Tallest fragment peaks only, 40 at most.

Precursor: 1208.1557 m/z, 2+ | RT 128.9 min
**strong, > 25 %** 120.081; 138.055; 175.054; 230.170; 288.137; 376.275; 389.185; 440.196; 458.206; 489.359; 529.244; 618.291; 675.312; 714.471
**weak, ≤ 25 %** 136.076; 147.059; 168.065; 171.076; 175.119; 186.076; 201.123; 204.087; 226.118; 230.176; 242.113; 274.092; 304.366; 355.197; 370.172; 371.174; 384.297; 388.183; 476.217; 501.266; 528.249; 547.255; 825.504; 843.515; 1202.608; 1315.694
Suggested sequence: (ac)-MITSAAGIISLLDEDEPQLK(tmt)
Assignment confidence: 90%
Modifications: acetylation on the N-terminus and a TMT 6/10/11-plex tag on K20
Molecular formula: C103[13C]4H180N23[15N]O36S
Theoretical neutral mass: 2414.2817 Da
Precursor error: +6.3 ppm
Bonds covered: 6 of 19
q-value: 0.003
Source protein: 26S proteasome non-ATPase regulatory subunit 1 (PSMD1, Q99460)
Position in protein: 1-20
Organism: Homo sapiens
Measured neutral mass: 2414.297 Da
Annotated peaks: {"714.471": "y4", "376.275": "y1", "230.170": "whole tag", "489.359": "y2", "825.504": "y5-H2O", "843.515": "y5", "528.249": "b5-H2O", "1202.608": "y8", "1315.694": "y9"}

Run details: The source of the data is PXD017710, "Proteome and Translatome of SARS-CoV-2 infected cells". Species of origin: Homo sapiens. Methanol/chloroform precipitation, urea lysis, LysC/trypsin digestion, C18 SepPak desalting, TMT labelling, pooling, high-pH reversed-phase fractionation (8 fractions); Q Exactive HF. Sample details: run type: fraction series; material: cells; fraction: 3. The digesting enzyme was trypsin. Instrument used: Q Exactive HF. Fragmentation used: HCD.